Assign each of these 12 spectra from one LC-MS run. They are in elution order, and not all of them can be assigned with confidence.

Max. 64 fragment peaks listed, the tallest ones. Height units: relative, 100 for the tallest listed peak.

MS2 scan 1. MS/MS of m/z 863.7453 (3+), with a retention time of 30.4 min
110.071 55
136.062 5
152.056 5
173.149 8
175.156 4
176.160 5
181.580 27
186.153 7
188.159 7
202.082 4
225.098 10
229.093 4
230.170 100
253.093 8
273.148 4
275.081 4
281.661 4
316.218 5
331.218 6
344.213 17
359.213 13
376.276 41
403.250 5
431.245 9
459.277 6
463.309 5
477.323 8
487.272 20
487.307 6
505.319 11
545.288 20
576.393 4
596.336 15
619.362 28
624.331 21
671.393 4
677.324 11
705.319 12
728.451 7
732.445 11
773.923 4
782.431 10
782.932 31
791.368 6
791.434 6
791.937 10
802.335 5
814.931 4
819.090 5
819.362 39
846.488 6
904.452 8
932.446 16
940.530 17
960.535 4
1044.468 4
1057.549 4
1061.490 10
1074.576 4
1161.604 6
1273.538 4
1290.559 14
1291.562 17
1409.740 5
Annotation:
mz,ion
376.276,y1 +K[+229.1629]
505.319,y2 +E
619.362,y3 +N
732.445,y4 +I
846.488,y5 +N
960.535,y6 +N
1074.576,y7 +N
1161.604,y8 +S
344.213,b1 +[+229.1629]-N
431.245,b2 +S
545.288,b3 +N
705.319,b4 +C[+57.0215]
819.362,b5 +N
932.446,b6 +I
1061.490,b7 +E
1290.559,b9 +ND
487.307,y2-H2O
1057.549,y7-NH3
802.335,b5-NH3
1044.468,b7-NH3
1273.538,b9-NH3
316.218,a1
403.250,a2
677.324,a4
791.368,a5
904.452,a6
202.082,int SN
225.098,int HS
229.093,int NN
253.093,int DH
275.081,int NC[+57.0215]
110.071,imm. H
230.170,tag ion
1291.562,b9 isotope
Ranked matches: {"[+229.1629]-NSNC[+57.0215]NIENDHSNNNINEK[+229.1629] isolated at M+1": 0.99}

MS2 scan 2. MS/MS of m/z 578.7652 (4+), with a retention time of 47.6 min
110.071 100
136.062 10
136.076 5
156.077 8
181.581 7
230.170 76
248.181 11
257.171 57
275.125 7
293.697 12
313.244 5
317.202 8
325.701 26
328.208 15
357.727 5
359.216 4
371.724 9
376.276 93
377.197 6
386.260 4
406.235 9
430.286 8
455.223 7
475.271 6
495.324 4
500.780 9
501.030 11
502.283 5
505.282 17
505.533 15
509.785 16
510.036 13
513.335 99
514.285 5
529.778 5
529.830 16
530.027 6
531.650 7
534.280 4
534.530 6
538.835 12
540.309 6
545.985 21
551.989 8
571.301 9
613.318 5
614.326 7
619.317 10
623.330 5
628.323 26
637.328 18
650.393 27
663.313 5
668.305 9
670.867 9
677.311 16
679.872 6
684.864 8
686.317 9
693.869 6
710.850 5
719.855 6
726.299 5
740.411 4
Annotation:
mz,ion
376.276,y1 +K[+229.1629]
513.335,y2 +H
257.171,y2^2
650.393,y3 +H
325.701,y3^2
317.202,b1 +[+229.1629]-S
430.286,b2 +I
293.697,b3^2 +R
377.197,b4^2 +S[+79.9663]
495.324,y2-H2O
328.208,b4-H3PO4^2
371.724,b5-H3PO4^2
455.223,b6-H3PO4^2
726.299,b10-H3PO4^2
275.125,int HH
110.071,imm. H
230.170,tag ion
Ranked matches: {"[+229.1629]-SIRS[+79.9663]SS[+79.9663]FS[+79.9663]NNIHHK[+229.1629]": 0.80, "[+229.1629]-SIRS[+79.9663]S[+79.9663]SFS[+79.9663]NNIHHK[+229.1629]": 0.10}

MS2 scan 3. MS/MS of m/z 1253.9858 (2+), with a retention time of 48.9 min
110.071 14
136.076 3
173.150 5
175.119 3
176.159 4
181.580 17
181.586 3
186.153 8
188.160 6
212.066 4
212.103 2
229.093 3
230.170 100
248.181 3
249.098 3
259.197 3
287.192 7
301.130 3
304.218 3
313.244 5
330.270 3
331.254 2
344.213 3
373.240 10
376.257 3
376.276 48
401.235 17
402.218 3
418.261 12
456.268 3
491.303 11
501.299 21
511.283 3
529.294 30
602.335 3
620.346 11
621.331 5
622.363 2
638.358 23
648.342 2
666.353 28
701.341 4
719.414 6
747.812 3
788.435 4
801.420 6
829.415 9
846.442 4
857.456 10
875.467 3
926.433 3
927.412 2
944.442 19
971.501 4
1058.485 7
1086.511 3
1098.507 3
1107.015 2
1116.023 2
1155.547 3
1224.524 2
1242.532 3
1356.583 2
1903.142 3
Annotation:
mz,ion
376.276,y1 +K[+229.1629]
491.303,y2 +D
620.346,y3 +E
719.414,y4 +V
287.192,b1 +[+229.1629]-G
401.235,b2 +N
529.294,b3 +Q
666.353,b4 +H
829.415,b5 +Y
944.442,b6 +D
1058.485,b7 +N
602.335,y3-H2O
788.435,y5-H3PO4
511.283,b3-H2O
648.342,b4-H2O
926.433,b6-H2O
927.412,b6-NH3
1242.532,b9-H3PO4
1356.583,b10-H3PO4
259.197,a1
373.240,a2
501.299,a3
638.358,a4
801.420,a5
301.130,int HY
110.071,imm. H
136.076,imm. Y
230.170,tag ion
Ranked matches: {"[+229.1629]-GNQHYDNS[+79.9663]DNS[+79.9663]S[+79.9663]VEDK[+229.1629]": 0.95}

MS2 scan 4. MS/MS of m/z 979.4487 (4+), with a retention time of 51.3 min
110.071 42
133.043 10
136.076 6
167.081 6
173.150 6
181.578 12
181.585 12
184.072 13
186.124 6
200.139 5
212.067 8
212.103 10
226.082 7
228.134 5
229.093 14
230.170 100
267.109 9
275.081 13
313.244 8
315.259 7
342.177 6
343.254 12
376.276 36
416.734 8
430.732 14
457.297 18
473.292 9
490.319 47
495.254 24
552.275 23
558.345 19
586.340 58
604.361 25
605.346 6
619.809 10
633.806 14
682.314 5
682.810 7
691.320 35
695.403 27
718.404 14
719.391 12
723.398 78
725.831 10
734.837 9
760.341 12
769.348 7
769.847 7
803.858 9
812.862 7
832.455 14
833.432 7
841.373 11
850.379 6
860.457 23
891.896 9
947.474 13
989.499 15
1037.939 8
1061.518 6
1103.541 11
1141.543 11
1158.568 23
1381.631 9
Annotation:
mz,ion
376.276,y1 +K[+229.1629]
490.319,y2 +N
605.346,y3 +N[+0.9840]
719.391,y4 +N
833.432,y5 +N
947.474,y6 +N
1061.518,y7 +N
1158.568,y8 +P
343.254,b1 +[+229.1629]-L
457.297,b2 +N
586.340,b3 +E
723.398,b4 +H
860.457,b5 +H
430.732,b5^2
989.499,b6 +E
495.254,b6^2
1103.541,b7 +N
552.275,b7^2
633.806,b8^2 +Y
1381.631,b9 +D
691.320,b9^2
734.837,b10^2 +S
850.379,b13^2 +SSG
1037.939,b16^2 +TC[+57.0215]N
473.292,y2-NH3
1141.543,y8-NH3
682.314,b9-H2O^2
682.810,b9-NH3^2
725.831,b10-H2O^2
769.348,b11-H2O^2
812.862,b12-H2O^2
841.373,b13-H2O^2
891.896,b14-H2O^2
315.259,a1
558.345,a3
695.403,a4
200.139,int NI-CO
212.103,int PN
228.134,int NI
229.093,int NN
267.109,int EH
275.081,int C[+57.0215]N
342.177,int NNI
110.071,imm. H
133.043,imm. C(cam)
136.076,imm. Y
230.170,tag ion
769.847,b11-H2O^2 isotope
Ranked matches: {"[+229.1629]-LNEHHENYDSSSGTC[+57.0215]NVNNINQPNNNNN[+0.9840]NK[+229.1629]": 0.30, "[+229.1629]-LNEHHENYDSSSGTC[+57.0215]NVNNINQPNNN[+0.9840]NNNK[+229.1629]": 0.25, "[+229.1629]-LNEHHENYDSSSGTC[+57.0215]NVNNINQPNN[+0.9840]NNNNK[+229.1629]": 0.15, "[+229.1629]-LNEHHENYDSSSGTC[+57.0215]NVNNINQPNNNN[+0.9840]NNK[+229.1629]": 0.15}

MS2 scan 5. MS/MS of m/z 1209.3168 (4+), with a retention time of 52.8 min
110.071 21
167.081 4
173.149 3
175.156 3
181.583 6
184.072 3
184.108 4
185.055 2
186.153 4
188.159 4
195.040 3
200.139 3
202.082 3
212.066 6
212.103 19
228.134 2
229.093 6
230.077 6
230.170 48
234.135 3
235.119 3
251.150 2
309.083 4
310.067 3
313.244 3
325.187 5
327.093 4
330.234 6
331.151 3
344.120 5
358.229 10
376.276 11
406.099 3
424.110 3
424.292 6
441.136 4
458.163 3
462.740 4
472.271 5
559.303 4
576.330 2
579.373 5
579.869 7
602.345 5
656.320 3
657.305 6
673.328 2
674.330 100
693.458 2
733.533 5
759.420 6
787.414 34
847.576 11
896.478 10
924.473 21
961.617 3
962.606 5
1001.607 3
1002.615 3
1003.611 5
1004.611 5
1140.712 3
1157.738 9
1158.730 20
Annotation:
mz,ion
376.276,y1 +K[+229.1629]
733.533,y2 +K[+229.1629]
847.576,y3 +N
424.292,y3^2
962.606,y4 +N[+0.9840]
1158.730,y6 +PV
579.869,y6^2
358.229,b1 +[+229.1629]-Q
472.271,b2 +N
559.303,b3 +S
674.330,b4 +D
787.414,b5 +I
924.473,b6 +H
462.740,b6^2
656.320,b4-H2O
657.305,b4-NH3
330.234,a1
759.420,a5
896.478,a6
184.072,int NS-H2O
184.108,int PN-CO
200.139,int NI-CO
202.082,int NS
212.103,int PN
228.134,int NI
229.093,int NN
230.077,int ND
235.119,int HP
251.150,int IH
325.187,int PNI
344.120,int NND
458.163,int NNDN
110.071,imm. H
230.170,tag ion
Ranked matches: {"[+229.1629]-QNSDIHPNINNDNNDNNENNDNNENNDNNIPVN[+0.9840]NK[+229.1629]K[+229.1629]": 0.15, "[+229.1629]-QNSDIHPNIN[+0.9840]NDNNDNNENNDNNENNDNNIPVNNK[+229.1629]K[+229.1629]": 0.05, "[+229.1629]-QNSDIHPNINN[+0.9840]DNNDNNENNDNNENNDNNIPVNNK[+229.1629]K[+229.1629]": 0.05}

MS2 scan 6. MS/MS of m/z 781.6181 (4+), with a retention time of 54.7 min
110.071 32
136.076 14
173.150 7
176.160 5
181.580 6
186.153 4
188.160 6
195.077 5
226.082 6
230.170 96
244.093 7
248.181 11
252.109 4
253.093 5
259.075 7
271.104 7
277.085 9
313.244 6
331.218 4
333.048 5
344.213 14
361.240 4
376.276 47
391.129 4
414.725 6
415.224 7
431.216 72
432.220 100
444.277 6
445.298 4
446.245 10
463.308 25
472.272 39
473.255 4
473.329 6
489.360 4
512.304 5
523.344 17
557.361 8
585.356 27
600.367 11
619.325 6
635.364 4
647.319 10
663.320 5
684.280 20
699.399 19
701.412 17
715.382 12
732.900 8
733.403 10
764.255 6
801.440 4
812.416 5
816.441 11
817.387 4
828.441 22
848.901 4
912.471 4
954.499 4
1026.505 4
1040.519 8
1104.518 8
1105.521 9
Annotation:
mz,ion
376.276,y1 +K[+229.1629]
463.308,y2 +S
600.367,y3 +H
701.412,y4 +T
816.441,y5 +D
663.320,y9^2
344.213,b1 +[+229.1629]-N
472.272,b2 +Q
585.356,b3 +I
699.399,b4 +N
828.441,b5 +E
1104.518,b7 +M[+15.9949]E
445.298,y2-H2O
1040.519,b7-CH4SO
444.277,a2
557.361,a3
391.129,int NEM[+15.9949]
110.071,imm. H
230.170,tag ion
1105.521,b7 isotope
Ranked matches: {"[+229.1629]-NQINEM[+15.9949]EIIS[+79.9663]NSVEENHDTHSK[+229.1629] isolated at M+1": 0.55, "[+229.1629]-NQINEM[+15.9949]EIISNS[+79.9663]VEENHDTHSK[+229.1629] isolated at M+1": 0.45}

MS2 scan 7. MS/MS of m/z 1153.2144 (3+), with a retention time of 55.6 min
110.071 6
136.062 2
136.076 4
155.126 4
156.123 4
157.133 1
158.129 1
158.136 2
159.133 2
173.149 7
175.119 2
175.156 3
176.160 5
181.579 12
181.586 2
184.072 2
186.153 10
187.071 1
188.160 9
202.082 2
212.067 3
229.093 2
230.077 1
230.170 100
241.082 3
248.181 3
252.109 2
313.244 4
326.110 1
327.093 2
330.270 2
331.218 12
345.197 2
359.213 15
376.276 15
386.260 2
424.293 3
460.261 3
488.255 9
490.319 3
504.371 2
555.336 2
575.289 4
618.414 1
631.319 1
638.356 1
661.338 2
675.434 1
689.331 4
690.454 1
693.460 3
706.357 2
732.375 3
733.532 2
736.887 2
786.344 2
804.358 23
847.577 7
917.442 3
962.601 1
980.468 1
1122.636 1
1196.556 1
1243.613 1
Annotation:
mz,ion
376.276,y1 +K[+229.1629]
733.532,y2 +K[+229.1629]
847.577,y3 +N
424.293,y3^2
962.601,y4 +D
1122.636,y5 +C[+57.0215]
359.213,b1 +[+229.1629]-E
488.255,b2 +E
575.289,b3 +S
689.331,b4 +N
804.358,b5 +D
917.442,b6 +I
786.344,b5-H2O
736.887,b9-H3PO4^2
980.468,b13-H3PO4^2
331.218,a1
460.261,a2
661.338,a4
136.076,imm. Y
230.170,tag ion
Ranked matches: {"[+229.1629]-EESNDIK[+229.1629]S[+79.9663]EEENDYNC[+57.0215]DNK[+229.1629]K[+229.1629] isolated at M+1": 0.95}

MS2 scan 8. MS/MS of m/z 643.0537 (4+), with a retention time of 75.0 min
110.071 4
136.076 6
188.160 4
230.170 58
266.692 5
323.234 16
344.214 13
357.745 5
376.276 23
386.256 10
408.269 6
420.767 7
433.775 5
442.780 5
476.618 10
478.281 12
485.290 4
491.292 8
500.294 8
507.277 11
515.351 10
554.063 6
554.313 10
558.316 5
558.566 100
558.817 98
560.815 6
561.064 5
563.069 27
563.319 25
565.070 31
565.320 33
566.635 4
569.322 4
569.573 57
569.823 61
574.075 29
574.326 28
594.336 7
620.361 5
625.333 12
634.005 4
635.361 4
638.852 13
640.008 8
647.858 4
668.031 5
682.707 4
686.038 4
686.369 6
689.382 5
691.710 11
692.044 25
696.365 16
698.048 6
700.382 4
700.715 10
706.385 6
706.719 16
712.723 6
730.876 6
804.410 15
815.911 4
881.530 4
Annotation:
mz,ion
376.276,y1 +K[+229.1629]
266.692,y2^2 +R
323.234,y3^2 +I
344.214,b1 +[+229.1629]-N
507.277,b2 +Y
620.361,b3 +L
515.351,y2-NH3
357.745,y4-H3PO4^2
408.269,y5-H3PO4^2
689.382,b4-H3PO4
804.410,b5-H3PO4
638.852,b7-H3PO4^2
696.365,b8-H3PO4^2
136.076,imm. Y
230.170,tag ion
Ranked matches: {"[+229.1629]-NYLS[+79.9663]DK[+229.1629]DDS[+79.9663]TS[+79.9663]IRK[+229.1629]": 0.85, "[+229.1629]-NYLS[+79.9663]DK[+229.1629]DDST[+79.9663]S[+79.9663]IRK[+229.1629]": 0.05}

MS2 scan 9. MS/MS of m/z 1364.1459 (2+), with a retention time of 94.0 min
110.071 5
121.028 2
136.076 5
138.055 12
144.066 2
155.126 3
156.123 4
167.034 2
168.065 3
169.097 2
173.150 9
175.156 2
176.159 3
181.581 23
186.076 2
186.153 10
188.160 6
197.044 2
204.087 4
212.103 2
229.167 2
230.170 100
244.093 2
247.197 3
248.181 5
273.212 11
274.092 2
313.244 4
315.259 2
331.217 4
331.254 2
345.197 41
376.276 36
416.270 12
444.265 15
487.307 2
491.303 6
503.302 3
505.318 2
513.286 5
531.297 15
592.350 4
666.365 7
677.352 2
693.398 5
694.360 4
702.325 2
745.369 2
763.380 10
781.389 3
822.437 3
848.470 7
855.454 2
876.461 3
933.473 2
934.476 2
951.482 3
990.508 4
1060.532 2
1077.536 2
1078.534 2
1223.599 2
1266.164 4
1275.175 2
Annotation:
mz,ion
376.276,y1 +K[+229.1629]
491.303,y2 +D
592.350,y3 +T
693.398,y4 +T
822.437,y5 +E
951.482,y6 +E
345.197,b1 +[+229.1629]-D
444.265,b2 +V
531.297,b3 +S
694.360,b4 +Y
781.389,b5 +S
933.473,y6-H2O
513.286,b3-H2O
763.380,b5-H2O
876.461,b6-H2O
990.508,b7-H2O
1077.536,b8-H3PO4
416.270,a2
503.302,a3
666.365,a4
136.076,imm. Y
230.170,tag ion
934.476,y6-H2O isotope
1078.534,b8-H3PO4 isotope
Ranked matches: {"[+229.1629]-DVSYSINS[+79.9663]Y[+79.9663]K[+229.1629]EETTDK[+229.1629] isolated at M+1": 0.55, "[+229.1629]-DVSYS[+79.9663]INSY[+79.9663]K[+229.1629]EETTDK[+229.1629] isolated at M+1": 0.40}

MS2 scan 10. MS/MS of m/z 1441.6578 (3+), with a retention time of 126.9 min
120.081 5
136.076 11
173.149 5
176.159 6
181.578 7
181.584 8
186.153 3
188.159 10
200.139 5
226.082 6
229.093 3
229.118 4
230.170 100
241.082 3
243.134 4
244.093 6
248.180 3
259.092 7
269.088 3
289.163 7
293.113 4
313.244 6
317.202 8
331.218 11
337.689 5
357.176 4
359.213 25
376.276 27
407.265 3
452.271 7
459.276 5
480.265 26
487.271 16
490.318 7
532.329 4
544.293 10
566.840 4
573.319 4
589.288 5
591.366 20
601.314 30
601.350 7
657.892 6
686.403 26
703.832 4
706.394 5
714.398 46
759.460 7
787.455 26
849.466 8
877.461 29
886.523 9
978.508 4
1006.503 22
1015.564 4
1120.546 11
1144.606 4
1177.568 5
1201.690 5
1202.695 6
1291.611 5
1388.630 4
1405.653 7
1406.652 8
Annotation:
mz,ion
376.276,y1 +K[+229.1629]
490.318,y2 +N
591.366,y3 +T
706.394,y4 +D
532.329,y5^2 +K[+229.1629]
359.213,b1 +[+229.1629]-E
487.271,b2 +Q
544.293,b3 +G
601.314,b4 +G
714.398,b5 +L
877.461,b6 +Y
1006.503,b7 +E
1120.546,b8 +N
1177.568,b9 +G
1291.611,b10 +N
1405.653,b11 +N
566.840,y6-H3PO4^2
1388.630,b11-NH3
331.218,a1
459.276,a2
573.319,a4
686.403,a5
849.466,a6
978.508,a7
226.082,int EN-H2O
229.093,int NN
229.118,int DI
241.082,int EE-H2O
243.134,int IE
244.093,int EN
259.092,int EE
293.113,int YE
357.176,int NIE
136.076,imm. Y
230.170,tag ion
1406.652,b11 isotope
Ranked matches: {"[+229.1629]-EQGGLYENGNNIEIVGEENIES[+79.9663]DIS[+79.9663]S[+79.9663]K[+229.1629]DTNK[+229.1629]": 0.85}

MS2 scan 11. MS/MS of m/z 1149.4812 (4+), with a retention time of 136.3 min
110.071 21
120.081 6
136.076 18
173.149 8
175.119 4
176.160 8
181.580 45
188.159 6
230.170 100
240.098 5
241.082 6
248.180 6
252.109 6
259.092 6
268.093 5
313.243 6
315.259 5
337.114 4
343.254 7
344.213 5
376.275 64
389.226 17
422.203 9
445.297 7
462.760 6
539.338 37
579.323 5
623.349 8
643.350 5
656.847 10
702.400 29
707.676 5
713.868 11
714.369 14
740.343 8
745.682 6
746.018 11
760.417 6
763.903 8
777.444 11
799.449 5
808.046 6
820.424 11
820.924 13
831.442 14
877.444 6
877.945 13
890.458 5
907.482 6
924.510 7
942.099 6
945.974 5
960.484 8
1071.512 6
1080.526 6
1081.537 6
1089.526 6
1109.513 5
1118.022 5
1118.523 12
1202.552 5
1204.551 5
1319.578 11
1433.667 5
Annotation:
mz,ion
376.275,y1 +K[+229.1629]
539.338,y2 +Y
702.400,y3 +Y
831.442,y4 +E
960.484,y5 +E
1089.526,y6 +E
1204.551,y7 +D
1319.578,y8 +D
343.254,b1 +[+229.1629]-I
777.444,b4 +YRD
389.226,b4^2
924.510,b5 +F
462.760,b5^2
656.847,b8^2 +PYQ
713.868,b9^2 +N
820.424,b11^2 +VN
877.444,b12^2 +N
945.974,b13^2 +H
1118.022,b16^2 +NDD
745.682,b16^3
1071.512,y6-H2O
760.417,b4-NH3
907.482,b5-NH3
1109.513,b16-NH3^2
315.259,a1
241.082,int EE-H2O
252.109,int NH
259.092,int EE
110.071,imm. H
120.081,imm. F
136.076,imm. Y
230.170,tag ion
714.369,b9^2 isotope
746.018,b16^3 isotope
820.924,b11^2 isotope
Ranked matches: {"[+229.1629]-IYRDFPYQNVNNHNDDANS[+79.9663]S[+79.9663]ES[+79.9663]IIDDEEEYYK[+229.1629]": 0.90}

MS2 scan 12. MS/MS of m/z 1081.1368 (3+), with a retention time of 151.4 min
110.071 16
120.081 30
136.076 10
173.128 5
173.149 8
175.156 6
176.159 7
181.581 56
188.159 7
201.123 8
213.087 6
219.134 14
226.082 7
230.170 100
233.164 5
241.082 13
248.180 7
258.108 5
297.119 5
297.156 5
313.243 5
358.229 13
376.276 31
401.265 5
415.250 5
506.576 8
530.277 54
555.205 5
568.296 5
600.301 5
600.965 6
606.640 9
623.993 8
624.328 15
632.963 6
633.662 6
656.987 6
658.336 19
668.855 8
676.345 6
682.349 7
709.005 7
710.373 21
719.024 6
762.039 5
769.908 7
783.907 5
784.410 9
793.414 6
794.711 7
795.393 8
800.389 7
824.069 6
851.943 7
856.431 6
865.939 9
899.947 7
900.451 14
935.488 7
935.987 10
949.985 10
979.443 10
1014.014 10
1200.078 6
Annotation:
mz,ion
219.134,y2 +SI
793.414,y7
358.229,b1 +[+229.1629]-Q
415.250,b2 +G
530.277,b3 +D
658.336,b4 +Q
795.393,b5 +H
201.123,y2-H2O
979.443,b7-H3PO4
668.855,b8-H3PO4^2
110.071,imm. H
120.081,imm. F
136.076,imm. Y
230.170,tag ion
Ranked matches: {"[+229.1629]-QGDQHS[+79.9663]DK[+229.1629]TFY[+79.9663]S[+79.9663]VQEENAFISI": 0.35, "[+229.1629]-QGDQHS[+79.9663]DK[+229.1629]T[+79.9663]FYS[+79.9663]VQEENAFISI": 0.30, "[+229.1629]-QGDQHS[+79.9663]DK[+229.1629]T[+79.9663]FY[+79.9663]SVQEENAFISI": 0.20}

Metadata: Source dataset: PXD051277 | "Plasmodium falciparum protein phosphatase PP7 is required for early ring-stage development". Species sampled: Plasmodium falciparum 3D7. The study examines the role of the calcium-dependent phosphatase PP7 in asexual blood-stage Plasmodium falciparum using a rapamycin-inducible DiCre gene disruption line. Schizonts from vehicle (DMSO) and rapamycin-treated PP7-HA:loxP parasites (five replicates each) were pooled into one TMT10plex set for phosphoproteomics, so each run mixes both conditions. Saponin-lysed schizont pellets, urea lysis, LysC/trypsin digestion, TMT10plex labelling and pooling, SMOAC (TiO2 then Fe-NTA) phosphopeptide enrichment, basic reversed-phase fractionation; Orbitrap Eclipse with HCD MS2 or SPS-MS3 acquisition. Sample details: strain: 3D7 DiCre PP7-HA:loxP; material: schizonts (saponin-lysed parasite pellet); medium: RPMI 1640 with Albumax II in human erythrocytes; extract: SMOAC phosphopeptide enrichment, basic reversed-phase fractionation; tmt channels: vehicle (DMSO) vs rapamycin-induced PP7 disruption, 5 each; fraction: fraction 4. The digest was prepared with trypsin. Setup: Orbitrap Eclipse, HCD.